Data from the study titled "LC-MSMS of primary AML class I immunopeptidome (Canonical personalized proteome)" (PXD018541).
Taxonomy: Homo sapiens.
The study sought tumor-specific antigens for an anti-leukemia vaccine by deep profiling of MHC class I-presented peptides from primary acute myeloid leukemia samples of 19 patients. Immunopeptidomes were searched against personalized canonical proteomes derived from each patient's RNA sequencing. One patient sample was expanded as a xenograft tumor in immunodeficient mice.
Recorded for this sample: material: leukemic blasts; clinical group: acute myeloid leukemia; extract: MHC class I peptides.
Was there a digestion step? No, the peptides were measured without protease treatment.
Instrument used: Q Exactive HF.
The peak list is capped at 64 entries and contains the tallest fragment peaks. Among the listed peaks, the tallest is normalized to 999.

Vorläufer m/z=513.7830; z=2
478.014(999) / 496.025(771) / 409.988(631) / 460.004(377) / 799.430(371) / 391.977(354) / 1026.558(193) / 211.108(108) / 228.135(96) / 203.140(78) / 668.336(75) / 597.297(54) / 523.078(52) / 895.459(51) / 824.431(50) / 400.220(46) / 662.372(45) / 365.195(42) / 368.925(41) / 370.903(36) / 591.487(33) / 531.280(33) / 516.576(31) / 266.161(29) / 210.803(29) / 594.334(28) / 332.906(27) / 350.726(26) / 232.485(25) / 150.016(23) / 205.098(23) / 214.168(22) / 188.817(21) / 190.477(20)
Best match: VQHKTTEAL
Confidence: confident
Modifications: none
Theoretical neutral mass: 1025.5506 Da
Mass error: +0.9 ppm
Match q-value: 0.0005
From protein: Centrosomal protein of 170 kDa (CEP170, Q5SW79)
Residues: 150-158
Taxon: Homo sapiens
Interpreted peaks:
203.140: y2
662.372: y6
799.430: y7
400.220: y7++
228.135: b2
365.195: b3
594.334: b5
824.431: b7
895.459: b8
211.108: b2-NH3
1026.558: p